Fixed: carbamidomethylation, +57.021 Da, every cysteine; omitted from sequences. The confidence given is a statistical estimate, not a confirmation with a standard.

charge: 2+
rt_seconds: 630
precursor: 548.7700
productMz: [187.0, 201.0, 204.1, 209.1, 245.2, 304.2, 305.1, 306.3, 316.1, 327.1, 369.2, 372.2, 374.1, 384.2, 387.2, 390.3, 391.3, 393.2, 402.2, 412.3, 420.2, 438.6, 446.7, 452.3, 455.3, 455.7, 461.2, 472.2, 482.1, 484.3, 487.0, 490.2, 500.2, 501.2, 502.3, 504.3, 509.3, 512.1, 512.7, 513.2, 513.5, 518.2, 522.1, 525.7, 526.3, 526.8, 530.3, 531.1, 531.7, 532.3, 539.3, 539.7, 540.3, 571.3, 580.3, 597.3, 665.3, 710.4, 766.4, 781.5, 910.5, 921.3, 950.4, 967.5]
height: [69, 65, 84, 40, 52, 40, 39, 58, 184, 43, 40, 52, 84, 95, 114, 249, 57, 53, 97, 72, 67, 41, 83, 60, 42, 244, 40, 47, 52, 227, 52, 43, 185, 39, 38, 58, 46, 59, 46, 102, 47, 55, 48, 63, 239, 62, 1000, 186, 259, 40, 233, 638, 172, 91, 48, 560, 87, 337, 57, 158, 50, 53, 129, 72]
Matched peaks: y4+ at 412.3, y5+ at 526.3, y6+ at 597.3, y7+ at 710.4, y8+ at 781.5, y9+ at 910.5, y9++ at 455.7, y10++ at 513.2, b2+ at 187.0, b3+ at 316.1, b4+ at 387.2, b5+ at 500.2, b6+ at 571.3, b10+ at 950.4, y5-NH3+ at 509.3, y6-NH3+ at 580.3, y9-H2O++ at 446.7, b4-H2O+ at 369.2, b5-H2O+ at 482.1, a5+ at 472.2, prec-H2O++ at 539.7, b5+ M+1 at 501.2
Proposed peptides:
- ADEALANGAHK - firm
Modified residues: none
Elemental formula: C45H73N15O17
Calculated monoisotopic mass: 1095.5309 Da
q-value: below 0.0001
From protein: Enoyl reductase (ER) domain-containing protein (AB1Y20_001102, A0AB34KB08)
Location: 244-254

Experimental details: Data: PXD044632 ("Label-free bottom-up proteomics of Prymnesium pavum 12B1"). The origin of the sample is Prymnesium parvum. Conditions of this sample: strain: 12B1; material: lyophilized cell pellet; extract: tryptic peptides (urea/SDS lysate). The protease used was trypsin. Instrument: Orbitrap Fusion; fragmentation: CID. Fragment masses are of low resolution, good to about 0.5 m/z.